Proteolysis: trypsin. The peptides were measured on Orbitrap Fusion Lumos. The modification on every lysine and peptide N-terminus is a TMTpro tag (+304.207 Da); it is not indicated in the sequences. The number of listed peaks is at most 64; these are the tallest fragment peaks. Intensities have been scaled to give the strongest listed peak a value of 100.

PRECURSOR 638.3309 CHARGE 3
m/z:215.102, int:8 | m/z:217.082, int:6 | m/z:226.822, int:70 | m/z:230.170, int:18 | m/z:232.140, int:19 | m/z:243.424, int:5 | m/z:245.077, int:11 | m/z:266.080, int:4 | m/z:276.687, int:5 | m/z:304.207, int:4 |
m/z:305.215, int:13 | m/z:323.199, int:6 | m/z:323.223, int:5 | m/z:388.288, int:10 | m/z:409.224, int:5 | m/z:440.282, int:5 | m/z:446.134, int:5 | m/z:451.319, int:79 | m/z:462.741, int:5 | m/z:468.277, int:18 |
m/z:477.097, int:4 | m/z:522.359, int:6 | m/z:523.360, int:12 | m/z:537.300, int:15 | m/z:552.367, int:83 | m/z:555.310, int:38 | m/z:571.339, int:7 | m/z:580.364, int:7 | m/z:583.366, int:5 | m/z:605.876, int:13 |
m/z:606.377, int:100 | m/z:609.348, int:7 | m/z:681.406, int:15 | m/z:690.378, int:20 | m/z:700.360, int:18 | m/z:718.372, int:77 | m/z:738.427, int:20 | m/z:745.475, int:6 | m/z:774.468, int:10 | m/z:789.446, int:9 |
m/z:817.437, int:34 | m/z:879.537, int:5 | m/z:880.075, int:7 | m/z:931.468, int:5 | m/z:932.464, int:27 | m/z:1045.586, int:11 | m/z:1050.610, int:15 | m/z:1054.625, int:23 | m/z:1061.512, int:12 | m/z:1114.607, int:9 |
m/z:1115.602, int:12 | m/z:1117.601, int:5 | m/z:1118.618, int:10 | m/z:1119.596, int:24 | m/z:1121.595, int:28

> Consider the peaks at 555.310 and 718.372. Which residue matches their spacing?
Peak-to-peak difference 163.062; matches tyrosine (Y), residue mass 163.063.

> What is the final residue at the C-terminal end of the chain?
Lysine (K).

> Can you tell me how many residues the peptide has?
11 residues.

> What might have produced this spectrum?
YSYVDENGETK [firm, 99%]

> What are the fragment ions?
451.319 y1 +K; 552.367 y2 +T; 276.687 y2 2+; 681.406 y3 +E; 738.427 y4 +G; 468.277 b1 +Y; 555.310 b2 +S; 718.372 b3 +Y; 817.437 b4 +V; 932.464 b5 +D; 1061.512 b6 +E; 537.300 b2-H2O; 700.360 b3-H2O; 440.282 a1; 690.378 a3; 789.446 a4; 215.102 internal VD; 217.082 internal DE-CO; 245.077 internal DE; 305.215 whole tag